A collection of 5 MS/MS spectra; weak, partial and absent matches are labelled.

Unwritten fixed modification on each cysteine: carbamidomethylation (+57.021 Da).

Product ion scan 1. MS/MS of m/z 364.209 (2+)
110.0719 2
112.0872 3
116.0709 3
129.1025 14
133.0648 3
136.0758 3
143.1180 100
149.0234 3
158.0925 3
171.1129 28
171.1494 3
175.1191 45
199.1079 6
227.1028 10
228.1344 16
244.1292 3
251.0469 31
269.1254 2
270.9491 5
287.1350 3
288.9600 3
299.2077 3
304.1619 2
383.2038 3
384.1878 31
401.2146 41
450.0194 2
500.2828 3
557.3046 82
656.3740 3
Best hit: AVGVPER 50% / AVGVEPR 20% / another sequence or form 30%
Two adjacent residues could be the other way round.
Explained peaks for the first candidate: {"112.0872": "immonium R-NH3", "143.1180": "a2", "158.0925": "y1-NH3", "171.1129": "b2", "175.1191": "y1", "199.1079": "internal-PE-CO", "227.1028": "internal-PE", "228.1344": "b3", "287.1350": "y2-NH3", "304.1619": "y2", "383.2038": "y3-H2O", "384.1878": "y3-NH3", "401.2146": "y3", "500.2828": "y4", "557.3046": "y5", "656.3740": "y6"}

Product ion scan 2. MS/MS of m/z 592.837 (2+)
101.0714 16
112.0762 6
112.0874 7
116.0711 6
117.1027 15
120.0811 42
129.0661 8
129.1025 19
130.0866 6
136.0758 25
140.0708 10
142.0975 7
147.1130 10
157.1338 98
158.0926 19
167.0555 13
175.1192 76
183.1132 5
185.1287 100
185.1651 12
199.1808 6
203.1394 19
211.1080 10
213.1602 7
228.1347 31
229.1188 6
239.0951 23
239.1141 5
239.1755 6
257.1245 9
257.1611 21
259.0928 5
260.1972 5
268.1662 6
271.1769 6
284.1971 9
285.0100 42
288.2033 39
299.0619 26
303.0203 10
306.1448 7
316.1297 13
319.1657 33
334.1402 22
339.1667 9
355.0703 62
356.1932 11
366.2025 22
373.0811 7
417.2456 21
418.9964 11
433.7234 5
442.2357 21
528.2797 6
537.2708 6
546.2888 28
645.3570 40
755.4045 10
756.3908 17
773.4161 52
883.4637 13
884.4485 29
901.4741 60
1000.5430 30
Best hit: ALVQQVEELR 99%
Explained peaks: {"101.0714": "immonium Q", "112.0874": "immonium R-NH3", "157.1338": "a2", "158.0926": "y1-NH3", "175.1192": "y1", "185.1287": "b2", "185.1651": "internal-LV-CO", "211.1080": "internal-VE-H2O", "213.1602": "internal-LV", "228.1347": "internal-VQ", "229.1188": "internal-VE", "257.1245": "internal-QQ", "259.0928": "internal-EE", "271.1769": "y2-NH3", "284.1971": "b3", "288.2033": "y2", "356.1932": "internal-VQQ", "417.2456": "y3", "442.2357": "y7-H2O²⁺", "528.2797": "y4-H2O", "546.2888": "y4", "645.3570": "y5", "755.4045": "y6-H2O", "756.3908": "y6-NH3", "773.4161": "y6", "883.4637": "y7-H2O", "884.4485": "y7-NH3", "901.4741": "y7", "1000.5430": "y8"}

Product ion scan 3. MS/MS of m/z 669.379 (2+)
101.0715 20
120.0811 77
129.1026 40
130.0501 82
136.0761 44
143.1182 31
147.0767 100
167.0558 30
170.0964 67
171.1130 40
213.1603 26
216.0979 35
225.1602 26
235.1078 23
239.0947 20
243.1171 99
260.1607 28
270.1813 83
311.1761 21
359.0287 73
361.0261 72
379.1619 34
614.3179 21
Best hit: unassigned

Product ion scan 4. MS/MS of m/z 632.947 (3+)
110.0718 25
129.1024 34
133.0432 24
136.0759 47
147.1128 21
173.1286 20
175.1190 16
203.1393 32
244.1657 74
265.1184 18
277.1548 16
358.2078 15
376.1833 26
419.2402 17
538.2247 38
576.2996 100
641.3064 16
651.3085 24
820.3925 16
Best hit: unknown

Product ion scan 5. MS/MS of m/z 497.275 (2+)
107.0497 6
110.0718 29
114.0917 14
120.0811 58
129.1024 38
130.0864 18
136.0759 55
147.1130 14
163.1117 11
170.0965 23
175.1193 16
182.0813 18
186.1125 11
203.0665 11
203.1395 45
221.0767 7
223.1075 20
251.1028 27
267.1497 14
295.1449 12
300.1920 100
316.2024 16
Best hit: unknown

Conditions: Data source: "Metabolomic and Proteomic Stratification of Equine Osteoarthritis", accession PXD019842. This one is from Equus caballus. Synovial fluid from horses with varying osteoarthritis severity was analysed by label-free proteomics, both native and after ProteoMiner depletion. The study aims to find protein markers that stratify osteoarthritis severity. Proteolysis: trypsin. The mass spectrometer used for acquisition was Q Exactive.